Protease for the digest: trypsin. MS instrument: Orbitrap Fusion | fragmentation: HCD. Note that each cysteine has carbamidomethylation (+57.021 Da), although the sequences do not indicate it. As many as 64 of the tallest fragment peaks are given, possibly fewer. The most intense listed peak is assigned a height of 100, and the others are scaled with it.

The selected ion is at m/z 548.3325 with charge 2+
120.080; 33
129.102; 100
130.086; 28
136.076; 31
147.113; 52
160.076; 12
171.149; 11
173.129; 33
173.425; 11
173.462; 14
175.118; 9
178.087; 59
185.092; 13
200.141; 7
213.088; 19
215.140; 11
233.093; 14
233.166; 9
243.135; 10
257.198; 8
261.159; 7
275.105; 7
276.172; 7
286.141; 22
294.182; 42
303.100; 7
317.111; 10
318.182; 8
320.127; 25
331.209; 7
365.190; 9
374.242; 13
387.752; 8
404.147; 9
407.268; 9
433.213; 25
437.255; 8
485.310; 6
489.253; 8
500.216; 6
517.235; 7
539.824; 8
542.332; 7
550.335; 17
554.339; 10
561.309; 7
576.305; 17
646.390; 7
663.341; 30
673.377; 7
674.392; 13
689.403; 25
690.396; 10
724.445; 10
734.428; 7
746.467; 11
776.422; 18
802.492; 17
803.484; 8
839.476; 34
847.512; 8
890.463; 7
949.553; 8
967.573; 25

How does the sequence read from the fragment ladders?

For the precursor at m/z 548.3325 in charge state 2+, the neutral mass is 1094.650 Da.

y series from the C-terminal end, starting value H2O + H+ (19.018):
y1 147.113: +128.095 = K
y2 294.182: +147.069 = F
y3 407.268: +113.086 = L/I
y4 554.339: +147.071 = F
y6 724.445: +170.106 = a gap that could be A + V, or G + L/I
y7 839.476: +115.031 = D
y8 967.573: +128.097 = K
Mass difference, last y ion to MH+: 128.08 = K

Take a proton (1.007) as the start and read the b series from the N-terminus:
b2 257.198: +256.191 = perhaps K + K
b? 542.332: +285.134 = a gap that could be E + R, or V + W
b? 689.403: +147.071 = F
b? 802.492: +113.089 = L/I
b? 949.553: +147.061 = F
End of the b ladder to MH+ - H2O: 128.09 = K

These steps get as far as KKD[170.106 Da]FLFK, leaving the gaps open. L stands for leucine or isoleucine, which have the same mass.

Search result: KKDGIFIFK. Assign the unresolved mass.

170.106 = GI (calculated 170.106)
Its calculated mass is 1094.649 Da, and the precursor gives 1094.650.

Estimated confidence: confident, 99%
Labelled peaks:
129.102  y1-H2O
147.113  y1
294.182  y2
839.476  y7
120.080  imm(F)
130.086  y1-NH3
689.403  b6
967.573  y8
433.213  internal DGIF
286.141  internal DGI
802.492  b7
724.445  y6
554.339  y4
407.268  y3
539.824  parent-NH3++
257.198  b2
318.182  internal GIF
949.553  b8
542.332  b5
276.172  y2-H2O